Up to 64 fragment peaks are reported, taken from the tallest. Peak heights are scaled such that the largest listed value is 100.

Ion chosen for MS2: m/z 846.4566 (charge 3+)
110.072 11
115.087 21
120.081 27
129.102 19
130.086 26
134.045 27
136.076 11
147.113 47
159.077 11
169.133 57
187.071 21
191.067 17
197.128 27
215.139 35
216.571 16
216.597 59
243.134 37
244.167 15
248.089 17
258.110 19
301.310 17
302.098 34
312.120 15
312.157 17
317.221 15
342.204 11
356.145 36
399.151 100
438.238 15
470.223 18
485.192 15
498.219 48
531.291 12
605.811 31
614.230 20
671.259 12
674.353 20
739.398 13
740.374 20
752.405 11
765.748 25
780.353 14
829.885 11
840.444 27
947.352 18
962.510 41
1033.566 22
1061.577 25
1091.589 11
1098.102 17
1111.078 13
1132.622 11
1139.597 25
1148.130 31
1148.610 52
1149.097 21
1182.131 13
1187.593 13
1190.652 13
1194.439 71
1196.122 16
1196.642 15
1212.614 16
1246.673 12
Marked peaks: y1-H2O+ at 129.102, y1-NH3+ at 130.086, y1+ at 147.113, a2+ at 215.139, b2+ at 243.134, y3+ at 317.221, y7++ at 438.238, y9++ at 531.291, y12++ at 674.353, y22+++ at 765.748, parent-H2O+++ at 840.444, y8+ at 962.510, y19++ at 1033.566, y9+ at 1061.577, b11+ at 1091.589, b21++ at 1111.078, y10+ at 1132.622, b22++ at 1139.597, y22++ at 1148.130, b23-NH3++ at 1187.593, b12+ at 1190.652, b23++ at 1196.122, y23++ at 1212.614, y11+ at 1246.673
Top hit: LETGAPRPPATVTNAVSWRSEGIK 99%
Molecular formula: C111H181N33O35
Theoretical neutral mass: 2536.3398 Da
Matched intensity: 34%
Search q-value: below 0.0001
Measured neutral mass: 2536.348 Da
Residues whose order the peaks leave open: T3-A5, P6-T11, W18-E21

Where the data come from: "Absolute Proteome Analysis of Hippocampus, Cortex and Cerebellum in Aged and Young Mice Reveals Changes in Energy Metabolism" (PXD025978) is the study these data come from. The biological source of the sample is Mus musculus. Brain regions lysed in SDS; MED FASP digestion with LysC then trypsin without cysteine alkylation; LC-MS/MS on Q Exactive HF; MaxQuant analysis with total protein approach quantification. Recorded for this sample: strain: C57BL/10J; extract: SDS lysate, MED FASP LysC and trypsin digest. Proteolysis was carried out with trypsin. Fragment spectra were generated by HCD and measured on Q Exactive HF.